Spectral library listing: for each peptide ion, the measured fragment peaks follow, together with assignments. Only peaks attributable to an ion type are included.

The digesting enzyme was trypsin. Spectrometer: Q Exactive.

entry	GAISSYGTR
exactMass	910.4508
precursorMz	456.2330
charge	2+
#mz,abundance,annotation
86.10,100,L/I immonium
101.07,10,a2+
112.09,2,R-NH3 immonium
129.07,6,b2+
136.08,13,Y immonium
158.09,3,y1-NH3+
173.13,3,IS-CO internal
175.12,8,y1+
183.11,2,IS-H2O internal
201.12,6,IS internal
242.15,4,b3+
316.16,4,y3-NH3+
329.18,1,b4+
333.19,7,y3+
479.22,4,y4-NH3+
496.25,12,y4+
565.27,2,y5-H2O+
583.28,30,y5+
652.30,5,y6-H2O+
670.32,86,y6+
783.40,9,y7+
END
Reliability: high, 99%

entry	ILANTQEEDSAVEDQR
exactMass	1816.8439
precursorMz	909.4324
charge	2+
#mz,abundance,annotation
175.12,7,y1+
186.09,9,AN internal
188.10,1,NT-CO internal
198.09,3,NT-H2O internal
199.18,38,a2+
212.10,4,TQ-H2O internal
216.10,7,NT internal
227.18,36,b2+
230.11,7,TQ internal
269.12,7,ANT-H2O internal
285.17,2,y2-H2O+
286.15,7,y2-NH3+
287.14,8,ANT internal
298.21,7,b3+
299.17,6,LAN internal
303.18,100,y2+
400.22,4,LANT internal
412.26,3,b4+
418.20,14,y3+
495.29,4,b5-H2O+
513.30,5,b5+
530.22,2,y4-NH3+
547.25,31,y4+
646.32,22,y5+
717.35,23,y6+
752.31,2,y13-NH3++
786.37,2,y7-H2O+
804.39,71,y7+
901.40,2,y8-H2O+
919.41,50,y8+
1030.44,12,y9-H2O+
1048.46,71,y9+
1159.49,24,y10-H2O+
1177.50,96,y10+
1287.55,16,y11-H2O+
1288.53,34,y11-NH3+
1305.56,45,y11+
1406.61,45,y12+
1503.62,8,y13-NH3+
1520.65,18,y13+
1574.66,8,y14-NH3+
1591.68,23,y14+
END
Reliability: high, 99%

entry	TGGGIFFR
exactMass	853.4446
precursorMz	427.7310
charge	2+
#mz,abundance,annotation
112.09,4,R-NH3 immonium
115.05,12,GG internal
120.08,99,F immonium
131.08,48,a2+
141.07,4,b2-H2O+
143.12,15,GI-CO internal
158.09,15,y1-NH3+
159.08,50,b2+
171.11,3,GI internal
172.07,3,GGG internal
175.12,50,y1+
198.09,11,b3-H2O+
216.10,7,b3+
228.13,12,GGI internal
233.16,3,IF-CO internal
245.12,3,a4+
255.11,2,b4-H2O+
261.16,2,IF internal
267.15,22,FF-CO internal
273.12,10,b4+
285.16,3,GGGI internal
295.14,7,FF internal
305.16,25,y2-NH3+
322.19,18,y2+
452.23,23,y3-NH3+
469.26,74,y3+
582.34,12,y4+
639.36,31,y5+
680.34,2,b7+
696.38,70,y6+
736.37,3,y7-NH3+
753.41,100,y7+
END
Reliability: high, 99%

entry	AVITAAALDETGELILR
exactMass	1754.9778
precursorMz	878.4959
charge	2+
#mz,abundance,annotation
143.08,5,AA internal
143.12,29,a2+
145.10,5,TA-CO internal
171.11,42,b2+
173.09,15,TA internal
175.12,34,y1+
187.14,6,IT-CO internal
197.13,22,IT-H2O internal
214.12,10,AAA internal
215.14,16,IT internal
244.13,19,TAA internal
268.16,17,ITA-H2O internal
284.19,10,b3+
286.17,5,ITA internal
288.20,14,y2+
315.17,25,TAAA internal
357.21,5,ITAA internal
367.23,21,b4-H2O+
385.24,10,b4+
401.29,4,y3+
438.27,13,b5-H2O+
456.28,6,b5+
509.31,5,b6-H2O+
514.37,22,y4+
527.32,12,b6+
598.35,5,b7+
700.43,16,y6+
801.48,32,y7+
912.51,4,y8-H2O+
930.52,64,y8+
1027.53,4,y9-H2O+
1045.55,90,y9+
1158.63,59,y10+
1229.67,100,y11+
1300.71,86,y12+
1371.76,31,y13+
1472.78,47,y14+
END
Reliability: high, 99%